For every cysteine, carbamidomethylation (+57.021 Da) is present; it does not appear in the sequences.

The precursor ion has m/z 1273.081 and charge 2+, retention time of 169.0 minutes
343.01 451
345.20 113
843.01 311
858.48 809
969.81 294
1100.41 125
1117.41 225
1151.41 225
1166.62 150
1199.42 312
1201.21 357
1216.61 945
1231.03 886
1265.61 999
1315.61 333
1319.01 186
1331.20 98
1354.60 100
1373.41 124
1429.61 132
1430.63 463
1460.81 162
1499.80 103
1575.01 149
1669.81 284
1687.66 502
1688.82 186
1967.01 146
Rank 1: TFFNACAYAAVVGSDIPDADLEAK (90%)
Modified residues: only the fixed ones | Chemical formula: C113H169N27O38S | Calculated monoisotopic mass: 2544.1843 Da | Explained intensity: 54% | Cleavages seen: 6 of 23 | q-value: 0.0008 | Protein: CO dehydrogenase/acetyl-CoA synthase delta subunit, TIM barrel (dsmv_0561, S7TGG6) | Position in protein: 87-110 | Species: Desulfococcus multivorans | Observed mass: 2544.147 Da | Residues the ladder does not order: T1-A9, G13-D15, P17-K24
Ions assigned:
343.01 451 unknown
345.20 113 unknown
843.01 311 unknown
858.48 809 y8
969.81 294 unknown
1100.41 125 b10-NH3
1117.41 225 b10
1151.41 225 unknown
1166.62 150 unknown
1199.42 312 b11-NH3
1201.21 357 unknown
1216.61 945 b11
1231.03 886 y12
1265.61 999 unknown
1315.61 333 b12
1319.01 186 unknown
1331.20 98 unknown
1354.60 100 b13-H2O
1373.41 124 unknown
1429.61 132 unknown
1430.63 463 unknown
1460.81 162 unknown
1499.80 103 y15
1575.01 149 b15
1669.81 284 b16-H2O
1687.66 502 b16
1688.82 186 b16+i
1967.01 146 unknown

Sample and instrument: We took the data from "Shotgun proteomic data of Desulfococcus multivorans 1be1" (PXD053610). Species sampled: Desulfococcus multivorans DSM 2059. Cell pellets lysed in urea/thiourea buffer, reduced (DTT), alkylated (iodoacetamide), trypsin in-solution digest; nanoLC trap-column with 25 cm C18, 240-min gradient; captive spray ESI, amaZon speed ETD ion trap, positive mode, top-20 MS/MS. The sample: strain: 1be1 (DSM 2059); material: cells; extract: whole-cell lysate, tryptic digest (soluble proteins, shotgun). Digestion: trypsin. Measured on Bruker Daltonics amaZon series. Fragment m/z values are accurate only to about 0.5.